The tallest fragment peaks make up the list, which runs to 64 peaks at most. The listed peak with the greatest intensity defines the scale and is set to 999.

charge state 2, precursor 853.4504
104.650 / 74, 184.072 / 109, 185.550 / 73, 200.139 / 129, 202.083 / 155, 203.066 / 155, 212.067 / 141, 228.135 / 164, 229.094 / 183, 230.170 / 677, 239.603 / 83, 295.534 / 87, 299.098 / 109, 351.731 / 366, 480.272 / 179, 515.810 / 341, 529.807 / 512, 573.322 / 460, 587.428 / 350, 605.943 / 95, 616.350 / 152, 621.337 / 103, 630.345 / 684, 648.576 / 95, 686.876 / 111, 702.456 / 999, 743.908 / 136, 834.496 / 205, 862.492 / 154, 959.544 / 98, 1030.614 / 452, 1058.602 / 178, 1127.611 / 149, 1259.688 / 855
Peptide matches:
1. (+229.16)-K(+229.16)DC(+57.02)PVSNINNS: 99%
Chemical formula: C65[13C]8H122N18[15N]2O24S
Calculated monoisotopic mass: 1704.8871 Da
Intensity explained: 75%
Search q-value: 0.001
Peptide ends: one end was not made by the enzyme
Order taken from the database: I8-N9, N10-S11
Labelled peaks:
702.456  b2+
1259.688  b7+
630.345  b7++
230.170  cleaved tag
529.807  b5++
573.322  b6++
1030.614  a5+
587.428  b1+
834.496  a3+
229.094  internal NN
1058.602  b5+
228.135  internal NI
202.083  y2-H2O+
203.066  y2-NH3+
862.492  b3+
743.908  b9++
200.139  internal NI-CO
621.337  b7-H2O++
959.544  b4+

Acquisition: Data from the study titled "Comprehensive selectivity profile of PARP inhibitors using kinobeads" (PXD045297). The sample was prepared from Homo sapiens. The sample was digested using trypsin.